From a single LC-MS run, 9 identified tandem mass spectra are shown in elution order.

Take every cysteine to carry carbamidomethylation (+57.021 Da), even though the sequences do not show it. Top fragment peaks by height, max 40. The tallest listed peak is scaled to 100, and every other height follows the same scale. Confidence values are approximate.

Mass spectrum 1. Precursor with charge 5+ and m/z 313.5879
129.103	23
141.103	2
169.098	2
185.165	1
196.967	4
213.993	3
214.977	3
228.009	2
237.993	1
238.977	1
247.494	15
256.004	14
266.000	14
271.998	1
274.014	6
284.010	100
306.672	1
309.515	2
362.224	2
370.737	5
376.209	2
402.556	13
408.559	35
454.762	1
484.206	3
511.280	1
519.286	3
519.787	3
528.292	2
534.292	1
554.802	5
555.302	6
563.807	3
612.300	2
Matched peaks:
ion	m/z
a2	185.165
y6+++	247.494
y8+++	309.515
y6-NH3++	362.224
y6++	370.737
y10+++	376.209
y11+++	408.559
y8-H2O++	454.762
PAEAD internal	484.206
y9++	528.292
y10-H2O++	554.802
y10-H2O++ iso1	555.302
y10++	563.807
Putative peptide: VLKPAEADGRRPVR
Conf.: 90%
Mass error: +1.7 ppm
Order not shown by the fragments: V1-K3, A7-D8, G9-R14

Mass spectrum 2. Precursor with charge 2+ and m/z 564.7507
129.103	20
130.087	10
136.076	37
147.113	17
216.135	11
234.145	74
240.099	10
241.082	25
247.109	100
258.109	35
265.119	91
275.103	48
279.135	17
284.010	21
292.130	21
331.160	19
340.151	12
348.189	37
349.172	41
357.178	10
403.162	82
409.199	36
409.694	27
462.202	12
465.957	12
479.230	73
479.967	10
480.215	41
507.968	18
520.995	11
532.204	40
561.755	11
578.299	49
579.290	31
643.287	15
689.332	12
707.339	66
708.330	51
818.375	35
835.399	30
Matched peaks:
ion	m/z
y1-H2O	129.103
y1-NH3	130.087
Y immonium	136.076
y1	147.113
y2-H2O	216.135
y2	234.145
QE-H2O internal	240.099
QE internal	258.109
a2	265.119
b2-H2O	275.103
YQ internal	292.130
y3-NH3	331.160
y3	348.189
QEV internal	357.178
b3-H2O	403.162
y7-H2O++	409.199
y7-NH3++	409.694
y4-NH3	462.202
y4	479.230
b4-H2O	532.204
y5	578.299
y6-H2O	689.332
y6	707.339
y7-NH3	818.375
y7	835.399
Putative peptide: EYQEVMNSK as its M+1 isotope
Conf.: 90%
Order not shown by the fragments: E1-Y2

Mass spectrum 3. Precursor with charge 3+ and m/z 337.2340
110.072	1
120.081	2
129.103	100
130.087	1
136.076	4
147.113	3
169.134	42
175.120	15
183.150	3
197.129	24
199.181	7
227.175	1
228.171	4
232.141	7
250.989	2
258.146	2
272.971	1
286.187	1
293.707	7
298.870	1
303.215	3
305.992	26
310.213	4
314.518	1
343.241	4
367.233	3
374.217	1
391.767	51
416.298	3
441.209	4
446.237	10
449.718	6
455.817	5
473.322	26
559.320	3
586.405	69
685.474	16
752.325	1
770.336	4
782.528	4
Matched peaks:
ion	m/z
PV-CO internal	169.134
y1	175.120
PV internal	197.129
b2	228.171
y2-NH3	286.187
y5++	293.707
y2	303.215
PVL internal	310.213
y6++	343.241
PVLG internal	367.233
y7++	391.767
y3	416.298
y8++	455.817
y4	473.322
y5	586.405
y6	685.474
y7	782.528
Putative peptide: VKPVLGIKR
Conf.: 99%
Mass error: -0.6 ppm
Order not shown by the fragments: none

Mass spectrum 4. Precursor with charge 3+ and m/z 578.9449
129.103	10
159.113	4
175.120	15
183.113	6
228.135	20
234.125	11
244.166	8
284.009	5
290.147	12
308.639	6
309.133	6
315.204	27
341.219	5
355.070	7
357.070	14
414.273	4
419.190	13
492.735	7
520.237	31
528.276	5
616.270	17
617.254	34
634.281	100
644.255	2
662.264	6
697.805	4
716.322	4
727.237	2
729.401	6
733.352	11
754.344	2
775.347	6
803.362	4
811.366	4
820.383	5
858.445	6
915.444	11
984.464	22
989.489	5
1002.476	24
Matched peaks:
ion	m/z
y1	175.120
b2	228.135
y2	290.147
y5-H2O++	308.639
y5-NH3++	309.133
b3	341.219
y3	419.190
b9-H2O++	492.735
y4	520.237
y5-H2O	616.270
y5-NH3	617.254
y5	634.281
y12++	697.805
y6-NH3	716.322
y6	733.352
y13++	754.344
y7-NH3	803.362
y14++	811.366
y7	820.383
b8	915.444
b9-H2O	984.464
b9	1002.476
Putative peptide: LNLKESDDSVNTEDR
Conf.: 99%
Mass error: +3.5 ppm
Order not shown by the fragments: K4-D8

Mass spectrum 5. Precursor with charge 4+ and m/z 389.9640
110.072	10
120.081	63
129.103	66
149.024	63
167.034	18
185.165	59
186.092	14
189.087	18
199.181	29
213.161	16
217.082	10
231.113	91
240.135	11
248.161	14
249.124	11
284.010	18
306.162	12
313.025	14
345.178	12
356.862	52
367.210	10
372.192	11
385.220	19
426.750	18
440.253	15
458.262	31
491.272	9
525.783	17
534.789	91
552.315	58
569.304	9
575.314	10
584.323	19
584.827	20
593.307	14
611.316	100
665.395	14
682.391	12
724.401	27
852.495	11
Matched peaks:
ion	m/z
H immonium	110.072
F immonium	120.081
y1-H2O	129.103
LV-CO internal	185.165
SE-CO internal	189.087
LV internal	213.161
SE internal	217.082
y2	248.161
a2	249.124
y5++	306.162
SEK internal	345.178
y9+++	356.862
y3-H2O	367.210
b3-H2O	372.192
y3	385.220
y7++	426.750
SEKL internal	458.262
y8++	491.272
y9-H2O++	525.783
y9++	534.789
y10-H2O++	575.314
y10++	584.323
y10++ iso1	584.827
y5-H2O	593.307
y5	611.316
y6	724.401
y7	852.495
Putative peptide: EFLVSEKLPEHTK
Conf.: 99%
Mass error: +1.5 ppm
Order not shown by the fragments: E1-L3, P9-E10, T12-K13

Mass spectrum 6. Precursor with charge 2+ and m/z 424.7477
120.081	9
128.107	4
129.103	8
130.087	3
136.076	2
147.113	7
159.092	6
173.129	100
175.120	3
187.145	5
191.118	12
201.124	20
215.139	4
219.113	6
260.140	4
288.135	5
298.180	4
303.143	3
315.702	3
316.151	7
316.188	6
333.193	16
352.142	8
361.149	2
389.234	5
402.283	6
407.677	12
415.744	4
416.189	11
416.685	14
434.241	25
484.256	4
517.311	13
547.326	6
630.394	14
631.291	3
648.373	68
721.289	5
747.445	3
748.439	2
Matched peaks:
ion	m/z
y1-H2O	129.103
y1-NH3	130.087
y1	147.113
W immonium	159.092
a2	173.129
TI-CO internal	187.145
b2	201.124
TI internal	215.139
TW-CO internal	260.140
TW internal	288.135
TIT-H2O internal	298.180
TIT internal	316.188
y2	333.193
prec-H2O++	415.744
y3	434.241
y4	547.326
y5	648.373
y6	747.445
Putative peptide: TVTITWK
Conf.: 99%
Mass error: +0.6 ppm
Order not shown by the fragments: none

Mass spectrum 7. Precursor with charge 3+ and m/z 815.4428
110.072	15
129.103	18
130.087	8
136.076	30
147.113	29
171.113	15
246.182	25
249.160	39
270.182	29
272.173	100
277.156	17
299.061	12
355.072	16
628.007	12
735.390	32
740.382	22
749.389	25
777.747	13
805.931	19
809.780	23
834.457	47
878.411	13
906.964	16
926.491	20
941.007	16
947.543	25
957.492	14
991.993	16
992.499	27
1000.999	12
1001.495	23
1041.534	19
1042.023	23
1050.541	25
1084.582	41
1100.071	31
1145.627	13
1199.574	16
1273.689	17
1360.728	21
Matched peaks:
ion	m/z
H immonium	110.072
y1-H2O	129.103
y1-NH3	130.087
Y immonium	136.076
y1	147.113
y2	246.182
a2	249.160
b2	277.156
b12-H2O++	740.382
b12++	749.389
y20+++	777.747
b13++	805.931
y8	834.457
b15++	906.964
y9	947.543
b16++	957.492
b17-H2O++	991.993
b17-NH3++	992.499
b17++	1000.999
b17++ iso1	1001.495
b18-H2O++	1041.534
b18-NH3++	1042.023
b18++	1050.541
b19++	1100.071
b9	1145.627
b10	1273.689
b11	1360.728
Putative peptide: LYEEEIRVLQSHISDTSVVVK
Conf.: 99%
Mass error: +4.4 ppm
Order not shown by the fragments: E3-L9, S14-D15

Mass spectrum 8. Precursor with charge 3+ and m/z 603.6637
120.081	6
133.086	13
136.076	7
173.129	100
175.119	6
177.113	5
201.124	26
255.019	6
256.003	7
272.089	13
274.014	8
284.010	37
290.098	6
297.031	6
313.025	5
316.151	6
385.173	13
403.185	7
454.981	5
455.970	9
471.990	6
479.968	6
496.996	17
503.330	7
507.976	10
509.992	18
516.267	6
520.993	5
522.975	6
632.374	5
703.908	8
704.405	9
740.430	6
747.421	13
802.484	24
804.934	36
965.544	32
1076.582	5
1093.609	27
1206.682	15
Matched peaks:
ion	m/z
Y immonium	136.076
a2	173.129
y1	175.119
b2	201.124
N[Deamidated]SS-H2O internal	272.089
N[Deamidated]SS internal	290.098
b3	316.151
b4-H2O	385.173
b4	403.185
y4	503.330
y5	632.374
y12++	703.908
y12++ iso1	704.405
y13++	747.421
y7	802.484
y14++	804.934
y8	965.544
y9-NH3	1076.582
y9	1093.609
y10	1206.682
Putative peptide: TVN[Deamidated]SSILQYGLESLKR
Conf.: 99%
Mass error: +0.7 ppm
Order not shown by the fragments: T1-V2, S5-I6, G10-L11, S13-K15

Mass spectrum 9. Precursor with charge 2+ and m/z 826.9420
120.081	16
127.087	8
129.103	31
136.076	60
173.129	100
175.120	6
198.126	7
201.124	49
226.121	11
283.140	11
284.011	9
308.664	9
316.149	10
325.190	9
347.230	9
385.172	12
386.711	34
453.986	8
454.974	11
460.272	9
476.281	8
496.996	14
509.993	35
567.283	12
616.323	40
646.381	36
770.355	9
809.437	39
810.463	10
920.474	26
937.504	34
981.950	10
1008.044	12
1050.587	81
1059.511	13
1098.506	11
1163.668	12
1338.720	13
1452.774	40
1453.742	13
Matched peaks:
ion	m/z
y1-H2O	129.103
Y immonium	136.076
a2	173.129
b2	201.124
b3	316.149
y3	347.230
b4-H2O	385.172
y4	476.281
y6	646.381
y7	809.437
y8-NH3	920.474
y8	937.504
y9	1050.587
y10	1163.668
y13	1452.774
Putative peptide: TVN[Deamidated]SSILQYGLESLK
Conf.: 99%
Mass error: +1.6 ppm
Order not shown by the fragments: T1-V2, G10-L11, S13-K15

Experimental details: The sample analysed here came from Homo sapiens. Proteolysis: trypsin. The technique used to fragment the peptides was HCD.